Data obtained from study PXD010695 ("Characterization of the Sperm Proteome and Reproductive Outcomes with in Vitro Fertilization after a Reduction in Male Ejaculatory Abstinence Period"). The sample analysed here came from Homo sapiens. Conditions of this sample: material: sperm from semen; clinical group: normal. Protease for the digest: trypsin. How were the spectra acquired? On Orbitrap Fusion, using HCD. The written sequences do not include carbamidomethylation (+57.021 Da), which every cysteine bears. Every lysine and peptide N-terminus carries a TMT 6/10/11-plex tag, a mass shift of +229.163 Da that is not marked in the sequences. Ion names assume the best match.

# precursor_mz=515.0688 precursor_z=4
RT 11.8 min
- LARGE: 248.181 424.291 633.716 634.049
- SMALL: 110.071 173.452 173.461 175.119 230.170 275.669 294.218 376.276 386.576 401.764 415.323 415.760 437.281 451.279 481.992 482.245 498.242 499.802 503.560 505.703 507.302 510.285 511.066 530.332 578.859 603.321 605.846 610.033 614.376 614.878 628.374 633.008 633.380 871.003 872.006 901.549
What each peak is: 230.170 (tag ion) | 294.218 (b1^2) | 376.276 (y1) | 415.760 (b3^2) | 424.291 (y3^2) | 451.279 (b4^2) | 499.802 (b5^2) | 530.332 (y5^2) | 578.859 (y6^2) | 605.846 (b7^2) | 614.376 (y7^2) | 614.878 (y7^2+i) | 901.549 (b4)
Putative peptide: KNEAPPDNKK (almost certain)
Calculated mass: 2056.2452 Da
Precursor error: +0.4 ppm
Intensity explained: 33%
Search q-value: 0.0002
Protein match: Choline transporter-like protein 4 (SLC44A4, Q53GD3)
Order taken from the database: N2-E3, P6-D7, N8-K9